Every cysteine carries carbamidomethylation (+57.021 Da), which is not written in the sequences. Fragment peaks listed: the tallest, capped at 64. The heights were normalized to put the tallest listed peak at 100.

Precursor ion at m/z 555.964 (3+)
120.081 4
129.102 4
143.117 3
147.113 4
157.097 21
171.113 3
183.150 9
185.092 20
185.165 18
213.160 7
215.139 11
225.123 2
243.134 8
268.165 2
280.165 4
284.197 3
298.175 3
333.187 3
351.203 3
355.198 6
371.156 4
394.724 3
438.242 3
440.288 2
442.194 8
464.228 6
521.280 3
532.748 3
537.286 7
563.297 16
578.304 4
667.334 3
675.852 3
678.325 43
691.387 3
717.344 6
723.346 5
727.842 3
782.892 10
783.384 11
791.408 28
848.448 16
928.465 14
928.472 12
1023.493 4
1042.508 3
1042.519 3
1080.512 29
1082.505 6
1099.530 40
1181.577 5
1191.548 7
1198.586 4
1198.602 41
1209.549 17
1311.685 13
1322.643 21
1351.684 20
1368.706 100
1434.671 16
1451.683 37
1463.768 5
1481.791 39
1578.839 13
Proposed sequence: SPIGLVGNHIDVMTGR (99%)
Share of listed intensity explained: 63%; Cleavages seen: 13 of 15; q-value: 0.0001; Observed mass: 1664.870 Da
Annotation: 333.19 (y3 +TGR), 464.23 (y4 +M), 563.30 (y5 +V), 678.33 (y6 +D), 791.41 (y7 +I), 928.47 (y8 +H), 1042.51 (y9 +N), 1099.53 (y10 +G), 1198.60 (y11 +V), 1311.69 (y12 +L), 1368.71 (y13 +G), 1481.79 (y14 +I), 1578.84 (y15 +P), 185.09 (b2 +SP), 298.18 (b3 +I), 355.20 (b4 +G), 438.24 (b9++), 1082.51 (y10-NH3), 1181.58 (y11-NH3), 1351.68 (y13-NH3), 675.85 (y13-H2O++), 1463.77 (y14-H2O), 280.17 (b3-H2O), 157.10 (a2), 143.12 (internal-IG-CO), 171.11 (internal-IG), 185.17 (internal-LV-CO), 213.16 (internal-LV), 268.17 (internal-PIG), 284.20 (internal-IGL)

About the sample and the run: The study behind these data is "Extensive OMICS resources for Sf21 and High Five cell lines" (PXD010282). Species listed for the study: Spodoptera frugiperda and Trichoplusia ni. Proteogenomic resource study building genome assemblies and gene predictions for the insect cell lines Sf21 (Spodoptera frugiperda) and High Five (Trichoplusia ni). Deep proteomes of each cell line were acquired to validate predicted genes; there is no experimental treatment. Sample conditions: strain: High Five; material: cells; extract: tryptic peptides, high pH reversed-phase prefractionated; method: MaxQuant Andromeda peak list, HCD FTMS. The protein sample was treated with trypsin for digestion. Where isotope peaks gave a fragment's charge, it was converted to its singly charged m/z.